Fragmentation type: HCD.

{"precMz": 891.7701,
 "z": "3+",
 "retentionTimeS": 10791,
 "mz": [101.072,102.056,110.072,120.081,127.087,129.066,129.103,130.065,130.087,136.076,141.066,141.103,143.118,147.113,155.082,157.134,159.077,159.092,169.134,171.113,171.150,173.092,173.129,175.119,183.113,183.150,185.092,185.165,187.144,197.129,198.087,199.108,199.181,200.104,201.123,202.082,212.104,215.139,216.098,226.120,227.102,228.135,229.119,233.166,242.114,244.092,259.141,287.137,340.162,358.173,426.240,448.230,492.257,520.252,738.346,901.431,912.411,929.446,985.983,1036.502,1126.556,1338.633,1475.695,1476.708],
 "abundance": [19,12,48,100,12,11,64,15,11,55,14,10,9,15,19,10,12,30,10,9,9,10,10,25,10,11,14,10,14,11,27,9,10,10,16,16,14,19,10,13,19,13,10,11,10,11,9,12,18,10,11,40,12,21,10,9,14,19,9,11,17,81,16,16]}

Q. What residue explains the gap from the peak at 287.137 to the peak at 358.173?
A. Difference 71.036, in line with alanine (A) (residue mass 71.037).

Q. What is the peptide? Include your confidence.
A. GTGAAMLTLGPEVHPDTIYSVDWSR (very high)

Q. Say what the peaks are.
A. 175.12 y1, 448.23 y3, 912.41 y7, 1126.56 y9, 1338.63 y11, 1475.70 y12, 738.35 y12^2+, 929.45 y16^2+, 985.98 y17^2+, 1036.50 y18^2+, 159.08 b2, 216.10 b3, 287.14 b4, 358.17 b5, 141.07 b2-H2O, 198.09 b3-H2O, 340.16 b5-H2O, 259.14 a4, 101.07 internal GA-CO, 127.09 internal GP-CO, 129.07 internal GA, 143.12 internal LG-CO, 155.08 internal GP, 171.11 internal LG, 187.14 internal LT-CO, 197.13 internal LT-H2O, 199.11 internal PE-CO, 200.10 internal GAA, 201.12 internal EV-CO, 215.14 internal LT, 227.10 internal PE, 229.12 internal EV, 102.06 immonium E, 110.07 immonium H, 136.08 immonium Y, 159.09 immonium W, 1476.71 y12 13C

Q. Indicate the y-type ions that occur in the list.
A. y1, y3, y7, y9, y11, y12, y16, y17 and y18.

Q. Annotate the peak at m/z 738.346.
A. Peak at m/z 738.346, assigned y12^2+: the last 12 residues (HPDTIYSVDWSR), charge 2+.

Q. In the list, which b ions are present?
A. b2, b3, b4 and b5.